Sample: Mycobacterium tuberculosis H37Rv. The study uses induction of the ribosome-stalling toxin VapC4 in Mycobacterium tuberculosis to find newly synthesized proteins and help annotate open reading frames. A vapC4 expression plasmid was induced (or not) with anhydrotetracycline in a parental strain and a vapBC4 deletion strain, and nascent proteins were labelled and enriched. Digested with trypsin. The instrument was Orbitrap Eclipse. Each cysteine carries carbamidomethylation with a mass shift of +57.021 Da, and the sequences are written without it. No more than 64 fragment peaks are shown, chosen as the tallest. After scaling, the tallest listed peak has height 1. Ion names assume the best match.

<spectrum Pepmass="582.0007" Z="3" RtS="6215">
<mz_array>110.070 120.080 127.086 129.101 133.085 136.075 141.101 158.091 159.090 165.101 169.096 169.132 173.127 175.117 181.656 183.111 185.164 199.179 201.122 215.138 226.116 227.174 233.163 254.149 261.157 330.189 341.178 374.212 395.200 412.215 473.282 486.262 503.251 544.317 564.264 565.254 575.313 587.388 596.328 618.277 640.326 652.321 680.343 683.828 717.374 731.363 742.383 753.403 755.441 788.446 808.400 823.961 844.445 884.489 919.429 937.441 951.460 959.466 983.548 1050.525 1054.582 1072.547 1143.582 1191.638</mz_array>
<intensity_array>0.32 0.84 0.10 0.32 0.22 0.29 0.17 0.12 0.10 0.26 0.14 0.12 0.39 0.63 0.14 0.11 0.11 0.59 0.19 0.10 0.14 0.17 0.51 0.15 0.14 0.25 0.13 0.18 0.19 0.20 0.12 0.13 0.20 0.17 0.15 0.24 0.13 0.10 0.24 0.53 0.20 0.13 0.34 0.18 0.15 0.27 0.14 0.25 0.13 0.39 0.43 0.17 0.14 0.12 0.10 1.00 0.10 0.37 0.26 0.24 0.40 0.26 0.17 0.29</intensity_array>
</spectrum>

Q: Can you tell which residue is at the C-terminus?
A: It is lysine (K).

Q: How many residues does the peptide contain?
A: It has 18 residues.

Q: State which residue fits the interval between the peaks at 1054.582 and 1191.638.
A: The gap amounts to 137.056; the matching residue is histidine (H) at residue mass 137.059.

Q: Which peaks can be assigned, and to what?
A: 486.262: y6 | 755.441: y8 +LR | 884.489: y9 +E | 983.548: y10 +V | 1054.582: y11 +A | 1191.638: y12 +H | 596.328: y12^2 | 788.446: y16^2 | 823.961: y17^2 +A | 169.096: b2 +PA | 226.116: b3 +G | 129.101: y1-18 | 201.122: y2-17 | 141.101: a2 | 110.070: imm(H)

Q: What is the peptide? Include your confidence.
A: PAGTLIHAVELRPGGGAK
ID confidence: 99%